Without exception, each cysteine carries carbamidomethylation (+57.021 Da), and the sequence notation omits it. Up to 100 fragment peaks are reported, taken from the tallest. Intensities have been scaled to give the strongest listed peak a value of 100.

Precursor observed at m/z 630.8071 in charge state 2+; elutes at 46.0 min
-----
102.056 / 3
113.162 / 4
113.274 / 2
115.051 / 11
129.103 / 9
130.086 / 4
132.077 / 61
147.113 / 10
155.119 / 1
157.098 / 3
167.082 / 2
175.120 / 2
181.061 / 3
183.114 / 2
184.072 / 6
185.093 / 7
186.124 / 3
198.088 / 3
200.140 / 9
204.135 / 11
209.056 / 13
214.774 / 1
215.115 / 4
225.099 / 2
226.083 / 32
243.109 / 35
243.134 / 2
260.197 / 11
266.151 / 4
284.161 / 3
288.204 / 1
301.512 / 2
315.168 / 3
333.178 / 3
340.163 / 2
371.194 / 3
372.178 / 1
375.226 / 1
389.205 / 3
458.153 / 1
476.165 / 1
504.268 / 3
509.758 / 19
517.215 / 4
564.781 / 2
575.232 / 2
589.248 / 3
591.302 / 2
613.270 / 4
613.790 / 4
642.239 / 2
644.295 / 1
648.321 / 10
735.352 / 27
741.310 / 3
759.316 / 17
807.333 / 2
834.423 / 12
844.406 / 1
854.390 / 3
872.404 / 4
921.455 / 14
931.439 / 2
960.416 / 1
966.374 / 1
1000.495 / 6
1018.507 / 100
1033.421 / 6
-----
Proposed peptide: NQPSVSGSEDIK [very strong]
PTMs: none
Formula: C51H85N15O22
Monoisotopic mass: 1259.5994 Da
Explained intensity: 61%
Backbone bonds with an ion: 10 of 11
Neutral mass: 1259.600 Da
Peak annotations: 102.056 = imm(E); 129.103 = y1-H2O; 130.086 = y1-NH3; 147.113 = y1; 157.098 = PS-CO internal; 167.082 = PS-H2O internal; 185.093 = PS internal; 215.115 = a2; 225.099 = b2-H2O; 226.083 = b2-NH3; 243.109 = b2; 260.197 = y2; 266.151 = PSV-H2O internal; 284.161 = PSV internal; 340.163 = b3; 371.194 = PSVS internal; 375.226 = y3; 504.268 = y4; 509.758 = y10 2+; 564.781 = y11-H2O 2+; 591.302 = y5; 648.321 = y6; 735.352 = y7; 834.423 = y8; 921.455 = y9; 1000.495 = y10-H2O; 1018.507 = y10

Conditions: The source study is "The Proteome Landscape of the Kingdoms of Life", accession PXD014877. Sample conditions: organism: Gallus gallus; fraction: high-pH fraction 7. The sample was digested using trypsin. Which instrument and fragmentation? Q Exactive and HCD.